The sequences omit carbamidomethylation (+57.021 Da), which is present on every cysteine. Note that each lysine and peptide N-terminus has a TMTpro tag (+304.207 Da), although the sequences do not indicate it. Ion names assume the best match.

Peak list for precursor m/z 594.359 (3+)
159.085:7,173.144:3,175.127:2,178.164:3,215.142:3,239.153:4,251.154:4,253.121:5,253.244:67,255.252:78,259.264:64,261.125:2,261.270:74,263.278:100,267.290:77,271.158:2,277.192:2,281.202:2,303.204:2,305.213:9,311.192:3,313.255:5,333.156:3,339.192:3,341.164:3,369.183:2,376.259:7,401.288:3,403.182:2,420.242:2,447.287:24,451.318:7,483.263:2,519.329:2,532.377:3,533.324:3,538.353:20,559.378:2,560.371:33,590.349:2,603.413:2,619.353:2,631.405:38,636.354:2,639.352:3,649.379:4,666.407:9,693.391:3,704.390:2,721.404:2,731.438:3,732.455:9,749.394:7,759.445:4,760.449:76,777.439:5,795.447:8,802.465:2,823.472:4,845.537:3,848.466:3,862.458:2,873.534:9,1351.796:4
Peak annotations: y1 +K = 451.318, y2 +S = 538.353, y3 +Q = 666.407, y4 +E = 795.447, b2 +AA = 447.287, b3 +I = 560.371, b4 +A = 631.405, b5 +E = 760.449, b6 +L = 873.534, y3-NH3 = 649.379, y4-H2O = 777.439, a3 = 532.377, a4 = 603.413, a5 = 732.455, a6 = 845.537, tag ion = 305.213
Candidate: AAIAELLEQSK, 99%
PTMs: only the fixed ones
Calculated monoisotopic mass: 1780.0591 Da
Bonds covered: 9 of 10
Specificity: one end was not made by the enzyme
Residues whose order the peaks leave open: A1-A2

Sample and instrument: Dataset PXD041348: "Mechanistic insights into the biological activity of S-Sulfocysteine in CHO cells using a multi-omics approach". The sample is from Cricetulus griseus. Protease used: trypsin. Spectra from timsTOF Pro.